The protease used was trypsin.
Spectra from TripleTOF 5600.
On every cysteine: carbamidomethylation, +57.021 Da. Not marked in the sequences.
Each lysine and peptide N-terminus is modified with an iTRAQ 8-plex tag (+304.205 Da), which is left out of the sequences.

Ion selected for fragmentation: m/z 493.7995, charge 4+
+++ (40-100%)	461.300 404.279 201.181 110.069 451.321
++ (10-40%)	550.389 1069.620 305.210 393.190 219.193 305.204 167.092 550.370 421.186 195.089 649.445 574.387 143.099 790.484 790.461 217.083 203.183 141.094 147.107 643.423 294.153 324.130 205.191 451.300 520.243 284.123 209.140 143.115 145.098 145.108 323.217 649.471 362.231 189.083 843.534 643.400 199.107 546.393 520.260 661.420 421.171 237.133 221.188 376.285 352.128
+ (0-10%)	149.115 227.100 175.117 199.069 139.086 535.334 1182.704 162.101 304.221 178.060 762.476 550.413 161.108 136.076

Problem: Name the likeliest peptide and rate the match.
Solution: VGLSELPEGHVVK, probability 99%

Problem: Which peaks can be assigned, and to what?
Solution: 110.069 immonium H, 284.123 internal-PEG, 294.153 internal-GHV, 305.210 whole tag, 324.130 internal-EGH, 376.285 a1, 404.279 b1, 451.321 y1, 461.300 b2, 546.393 a3, 550.389 y2, 574.387 b3, 643.400 b4-H2O, 649.445 y3, 661.420 b4, 790.461 b5, 843.534 y5, 1069.620 y7, 1182.704 y8

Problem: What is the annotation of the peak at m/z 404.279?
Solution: That's b1 at m/z 404.279, in other words the first residue (V), charge 1+.

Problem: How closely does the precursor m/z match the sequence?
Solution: Calculated m/z: 493.7976; error: +3.8 ppm.